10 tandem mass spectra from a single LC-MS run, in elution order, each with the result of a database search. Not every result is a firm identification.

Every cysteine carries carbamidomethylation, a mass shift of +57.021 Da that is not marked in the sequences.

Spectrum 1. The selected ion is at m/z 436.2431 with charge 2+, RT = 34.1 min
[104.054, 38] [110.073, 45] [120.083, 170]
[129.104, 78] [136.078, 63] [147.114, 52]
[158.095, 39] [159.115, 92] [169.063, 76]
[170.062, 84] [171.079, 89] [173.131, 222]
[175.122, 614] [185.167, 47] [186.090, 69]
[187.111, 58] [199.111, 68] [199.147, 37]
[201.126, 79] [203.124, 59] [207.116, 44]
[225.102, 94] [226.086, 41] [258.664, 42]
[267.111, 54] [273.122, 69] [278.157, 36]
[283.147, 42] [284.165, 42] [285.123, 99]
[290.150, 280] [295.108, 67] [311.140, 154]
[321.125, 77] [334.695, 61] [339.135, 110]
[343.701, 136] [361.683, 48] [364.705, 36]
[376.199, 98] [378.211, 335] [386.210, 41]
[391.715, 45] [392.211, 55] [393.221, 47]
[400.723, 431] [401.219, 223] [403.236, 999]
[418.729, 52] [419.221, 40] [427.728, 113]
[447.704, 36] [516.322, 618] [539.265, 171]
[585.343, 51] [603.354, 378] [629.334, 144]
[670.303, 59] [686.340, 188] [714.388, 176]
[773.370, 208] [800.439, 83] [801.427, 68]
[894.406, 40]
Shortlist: unidentified
Precursor neutral mass: 870.472 Da

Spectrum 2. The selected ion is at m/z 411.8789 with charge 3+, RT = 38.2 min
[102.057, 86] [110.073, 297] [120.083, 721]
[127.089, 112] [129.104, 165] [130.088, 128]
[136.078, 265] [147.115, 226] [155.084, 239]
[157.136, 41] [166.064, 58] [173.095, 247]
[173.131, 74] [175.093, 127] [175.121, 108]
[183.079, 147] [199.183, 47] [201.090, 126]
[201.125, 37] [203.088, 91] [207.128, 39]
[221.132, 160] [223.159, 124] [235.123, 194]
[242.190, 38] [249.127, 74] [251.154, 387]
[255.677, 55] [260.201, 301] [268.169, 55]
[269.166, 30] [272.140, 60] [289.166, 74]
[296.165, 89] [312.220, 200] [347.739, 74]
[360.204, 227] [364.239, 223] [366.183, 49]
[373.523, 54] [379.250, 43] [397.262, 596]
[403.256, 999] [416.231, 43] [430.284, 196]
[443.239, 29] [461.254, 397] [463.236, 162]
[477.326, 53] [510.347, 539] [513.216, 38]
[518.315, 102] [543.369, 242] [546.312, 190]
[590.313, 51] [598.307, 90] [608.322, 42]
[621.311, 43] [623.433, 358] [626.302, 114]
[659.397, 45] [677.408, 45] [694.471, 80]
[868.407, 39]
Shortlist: no reliable match
Precursor neutral mass: 1232.615 Da

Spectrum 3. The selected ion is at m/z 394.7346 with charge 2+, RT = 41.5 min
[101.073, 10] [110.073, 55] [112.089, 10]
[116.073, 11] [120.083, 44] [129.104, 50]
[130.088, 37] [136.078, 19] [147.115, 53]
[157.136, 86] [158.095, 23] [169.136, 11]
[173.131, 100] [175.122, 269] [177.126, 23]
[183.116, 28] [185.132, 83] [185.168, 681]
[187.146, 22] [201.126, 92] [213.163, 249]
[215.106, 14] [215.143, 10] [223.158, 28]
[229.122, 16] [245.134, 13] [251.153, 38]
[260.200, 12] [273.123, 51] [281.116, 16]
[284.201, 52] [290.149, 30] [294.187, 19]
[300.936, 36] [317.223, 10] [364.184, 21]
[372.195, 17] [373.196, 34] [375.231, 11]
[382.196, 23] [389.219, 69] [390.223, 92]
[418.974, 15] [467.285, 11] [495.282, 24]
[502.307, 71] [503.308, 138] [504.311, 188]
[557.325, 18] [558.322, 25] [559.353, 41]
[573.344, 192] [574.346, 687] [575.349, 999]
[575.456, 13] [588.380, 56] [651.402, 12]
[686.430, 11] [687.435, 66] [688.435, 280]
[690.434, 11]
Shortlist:
1) EATGLGLK - 0.45
2) other - 0.55
Precursor neutral mass: 787.455 Da
Fragment ions:
[101.073, 10](n/a) [110.073, 55](n/a) [112.089, 10](n/a)
[116.073, 11](n/a) [120.083, 44](n/a) [129.104, 50](n/a)
[130.088, 37](y1-NH3) [136.078, 19](n/a) [147.115, 53](y1)
[157.136, 86](n/a) [158.095, 23](n/a) [169.136, 11](n/a)
[173.131, 100](n/a) [175.122, 269](n/a) [177.126, 23](n/a)
[183.116, 28](n/a) [185.132, 83](n/a) [185.168, 681](n/a)
[187.146, 22](n/a) [201.126, 92](n/a) [213.163, 249](n/a)
[215.106, 14](n/a) [215.143, 10](n/a) [223.158, 28](n/a)
[229.122, 16](n/a) [245.134, 13](n/a) [251.153, 38](n/a)
[260.200, 12](y2) [273.123, 51](n/a) [281.116, 16](n/a)
[284.201, 52](n/a) [290.149, 30](n/a) [294.187, 19](n/a)
[300.936, 36](n/a) [317.223, 10](y3) [364.184, 21](n/a)
[372.195, 17](n/a) [373.196, 34](n/a) [375.231, 11](n/a)
[382.196, 23](n/a) [389.219, 69](n/a) [390.223, 92](n/a)
[418.974, 15](n/a) [467.285, 11](n/a) [495.282, 24](n/a)
[502.307, 71](n/a) [503.308, 138](n/a) [504.311, 188](n/a)
[557.325, 18](n/a) [558.322, 25](n/a) [559.353, 41](n/a)
[573.344, 192](n/a) [574.346, 687](n/a) [575.349, 999](n/a)
[575.456, 13](n/a) [588.380, 56](y6) [651.402, 12](n/a)
[686.430, 11](n/a) [687.435, 66](n/a) [688.435, 280](n/a)
[690.434, 11](n/a)

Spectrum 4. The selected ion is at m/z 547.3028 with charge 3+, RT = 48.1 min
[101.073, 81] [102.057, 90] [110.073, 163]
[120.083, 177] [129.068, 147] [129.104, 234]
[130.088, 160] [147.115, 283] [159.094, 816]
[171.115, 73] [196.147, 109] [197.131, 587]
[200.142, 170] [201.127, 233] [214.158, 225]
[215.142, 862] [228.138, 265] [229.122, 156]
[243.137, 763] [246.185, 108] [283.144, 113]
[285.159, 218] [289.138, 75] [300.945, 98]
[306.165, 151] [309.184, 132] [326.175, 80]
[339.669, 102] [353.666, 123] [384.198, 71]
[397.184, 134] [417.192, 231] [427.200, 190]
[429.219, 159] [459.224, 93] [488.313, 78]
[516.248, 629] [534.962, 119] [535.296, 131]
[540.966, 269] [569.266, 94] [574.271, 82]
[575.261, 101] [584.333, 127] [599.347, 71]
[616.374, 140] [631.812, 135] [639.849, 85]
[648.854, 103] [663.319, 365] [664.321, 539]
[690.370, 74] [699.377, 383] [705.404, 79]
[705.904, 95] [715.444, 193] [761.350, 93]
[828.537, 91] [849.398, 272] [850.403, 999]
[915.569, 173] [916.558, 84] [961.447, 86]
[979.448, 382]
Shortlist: no peptide assigned
Precursor neutral mass: 1638.887 Da

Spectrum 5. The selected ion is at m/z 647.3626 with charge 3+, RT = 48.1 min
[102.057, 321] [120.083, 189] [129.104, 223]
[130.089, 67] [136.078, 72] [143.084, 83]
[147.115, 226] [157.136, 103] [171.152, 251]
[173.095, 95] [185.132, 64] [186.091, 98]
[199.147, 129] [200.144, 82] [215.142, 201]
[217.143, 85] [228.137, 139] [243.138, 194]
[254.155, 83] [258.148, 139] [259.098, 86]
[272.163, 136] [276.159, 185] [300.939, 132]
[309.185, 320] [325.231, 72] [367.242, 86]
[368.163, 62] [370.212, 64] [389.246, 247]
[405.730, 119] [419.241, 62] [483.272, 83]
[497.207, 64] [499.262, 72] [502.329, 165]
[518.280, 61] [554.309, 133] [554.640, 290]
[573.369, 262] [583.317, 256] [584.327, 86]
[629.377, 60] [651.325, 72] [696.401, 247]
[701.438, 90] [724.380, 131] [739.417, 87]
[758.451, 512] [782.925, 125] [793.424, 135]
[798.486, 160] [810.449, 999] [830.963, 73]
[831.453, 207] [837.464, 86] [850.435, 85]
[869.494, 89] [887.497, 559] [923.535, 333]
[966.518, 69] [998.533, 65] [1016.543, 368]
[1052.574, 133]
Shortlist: no confident match
Precursor neutral mass: 1939.066 Da

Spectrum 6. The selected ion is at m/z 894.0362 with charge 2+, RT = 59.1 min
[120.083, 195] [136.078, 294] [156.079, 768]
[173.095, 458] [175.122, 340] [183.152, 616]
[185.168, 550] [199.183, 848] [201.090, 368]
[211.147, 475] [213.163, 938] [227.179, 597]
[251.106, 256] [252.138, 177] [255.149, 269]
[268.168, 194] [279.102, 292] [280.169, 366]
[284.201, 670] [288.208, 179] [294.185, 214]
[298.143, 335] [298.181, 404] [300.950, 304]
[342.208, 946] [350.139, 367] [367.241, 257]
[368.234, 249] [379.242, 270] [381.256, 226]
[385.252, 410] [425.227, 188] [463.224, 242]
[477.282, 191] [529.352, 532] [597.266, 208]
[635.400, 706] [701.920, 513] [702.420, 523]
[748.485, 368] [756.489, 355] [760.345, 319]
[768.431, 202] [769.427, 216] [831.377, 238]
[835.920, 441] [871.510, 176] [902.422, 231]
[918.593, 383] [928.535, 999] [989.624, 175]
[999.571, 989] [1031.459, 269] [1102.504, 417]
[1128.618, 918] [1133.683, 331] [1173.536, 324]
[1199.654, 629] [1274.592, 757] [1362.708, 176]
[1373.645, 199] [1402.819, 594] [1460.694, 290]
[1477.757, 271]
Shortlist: unknown
Precursor neutral mass: 1786.058 Da

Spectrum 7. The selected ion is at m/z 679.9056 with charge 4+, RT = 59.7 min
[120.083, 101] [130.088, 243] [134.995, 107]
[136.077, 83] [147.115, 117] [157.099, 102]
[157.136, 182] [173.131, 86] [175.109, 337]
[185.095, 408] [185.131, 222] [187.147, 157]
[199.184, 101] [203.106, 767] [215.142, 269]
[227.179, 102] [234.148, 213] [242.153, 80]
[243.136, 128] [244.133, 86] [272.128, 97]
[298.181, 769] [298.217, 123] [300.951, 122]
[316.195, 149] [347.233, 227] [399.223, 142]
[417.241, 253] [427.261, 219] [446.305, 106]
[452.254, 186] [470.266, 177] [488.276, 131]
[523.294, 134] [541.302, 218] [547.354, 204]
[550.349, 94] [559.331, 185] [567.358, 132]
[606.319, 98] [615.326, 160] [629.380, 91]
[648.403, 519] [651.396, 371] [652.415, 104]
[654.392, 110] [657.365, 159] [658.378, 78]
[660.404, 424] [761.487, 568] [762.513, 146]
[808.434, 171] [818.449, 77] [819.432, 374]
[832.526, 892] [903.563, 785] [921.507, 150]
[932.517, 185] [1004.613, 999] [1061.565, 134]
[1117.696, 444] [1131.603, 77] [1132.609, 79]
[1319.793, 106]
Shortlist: unknown
Precursor neutral mass: 2715.593 Da

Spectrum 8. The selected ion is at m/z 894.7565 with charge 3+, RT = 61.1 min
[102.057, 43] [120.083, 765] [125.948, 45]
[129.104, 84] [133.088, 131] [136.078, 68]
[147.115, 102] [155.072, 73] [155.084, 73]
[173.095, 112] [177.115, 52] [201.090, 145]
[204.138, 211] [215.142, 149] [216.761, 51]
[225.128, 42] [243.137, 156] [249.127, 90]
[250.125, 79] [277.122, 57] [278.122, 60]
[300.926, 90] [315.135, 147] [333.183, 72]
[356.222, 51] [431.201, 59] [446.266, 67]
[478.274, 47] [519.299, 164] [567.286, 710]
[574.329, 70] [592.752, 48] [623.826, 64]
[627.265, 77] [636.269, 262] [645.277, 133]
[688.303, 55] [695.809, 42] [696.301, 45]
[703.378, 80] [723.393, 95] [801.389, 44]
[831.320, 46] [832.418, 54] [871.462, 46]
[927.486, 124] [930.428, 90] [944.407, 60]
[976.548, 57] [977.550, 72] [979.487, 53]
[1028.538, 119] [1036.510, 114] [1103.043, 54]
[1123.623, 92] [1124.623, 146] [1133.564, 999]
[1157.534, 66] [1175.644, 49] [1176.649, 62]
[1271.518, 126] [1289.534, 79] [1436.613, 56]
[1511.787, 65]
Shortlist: no peptide assigned
Precursor neutral mass: 2681.248 Da

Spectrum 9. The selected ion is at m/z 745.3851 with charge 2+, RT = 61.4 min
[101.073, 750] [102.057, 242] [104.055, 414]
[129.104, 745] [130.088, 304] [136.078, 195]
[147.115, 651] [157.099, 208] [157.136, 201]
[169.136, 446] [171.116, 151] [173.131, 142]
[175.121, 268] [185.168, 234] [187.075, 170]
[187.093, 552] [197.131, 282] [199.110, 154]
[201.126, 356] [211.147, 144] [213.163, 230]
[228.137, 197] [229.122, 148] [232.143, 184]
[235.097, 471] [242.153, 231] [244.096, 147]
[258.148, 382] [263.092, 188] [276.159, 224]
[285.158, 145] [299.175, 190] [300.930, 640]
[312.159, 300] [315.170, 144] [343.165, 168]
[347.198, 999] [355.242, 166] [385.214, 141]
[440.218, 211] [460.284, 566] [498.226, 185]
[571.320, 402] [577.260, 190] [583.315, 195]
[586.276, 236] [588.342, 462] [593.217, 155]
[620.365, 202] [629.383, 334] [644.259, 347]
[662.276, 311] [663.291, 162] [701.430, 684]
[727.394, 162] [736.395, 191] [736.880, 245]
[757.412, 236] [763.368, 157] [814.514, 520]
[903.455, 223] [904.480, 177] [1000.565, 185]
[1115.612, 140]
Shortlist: no confident match
Precursor neutral mass: 1488.756 Da

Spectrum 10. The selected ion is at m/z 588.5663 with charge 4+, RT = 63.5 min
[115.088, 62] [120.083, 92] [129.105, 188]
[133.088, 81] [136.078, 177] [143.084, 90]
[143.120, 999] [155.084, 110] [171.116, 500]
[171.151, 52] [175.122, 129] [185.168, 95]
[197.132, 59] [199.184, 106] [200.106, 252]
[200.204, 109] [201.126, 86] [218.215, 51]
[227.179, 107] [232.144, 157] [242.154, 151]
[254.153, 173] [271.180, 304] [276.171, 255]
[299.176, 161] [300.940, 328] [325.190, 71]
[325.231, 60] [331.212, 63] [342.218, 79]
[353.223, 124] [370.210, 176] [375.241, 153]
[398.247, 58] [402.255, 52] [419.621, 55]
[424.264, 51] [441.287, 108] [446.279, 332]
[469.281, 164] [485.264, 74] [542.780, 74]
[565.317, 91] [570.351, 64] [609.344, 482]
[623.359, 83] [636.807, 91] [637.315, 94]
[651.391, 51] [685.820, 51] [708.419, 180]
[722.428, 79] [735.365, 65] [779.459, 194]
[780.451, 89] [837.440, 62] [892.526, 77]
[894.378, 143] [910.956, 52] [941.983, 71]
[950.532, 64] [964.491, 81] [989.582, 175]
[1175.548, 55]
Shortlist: unassigned
Precursor neutral mass: 2350.236 Da

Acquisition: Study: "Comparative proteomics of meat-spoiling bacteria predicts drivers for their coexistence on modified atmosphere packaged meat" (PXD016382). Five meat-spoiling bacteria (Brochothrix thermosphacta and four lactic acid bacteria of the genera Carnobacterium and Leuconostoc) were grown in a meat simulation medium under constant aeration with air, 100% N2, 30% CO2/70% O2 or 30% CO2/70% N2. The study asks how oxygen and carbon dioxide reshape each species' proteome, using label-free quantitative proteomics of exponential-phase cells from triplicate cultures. Experimental condition: material: bacterial cells; medium: meat simulation medium; time: exponential growth phase. Proteolysis was carried out with trypsin. Setup: Q Exactive HF-X, HCD.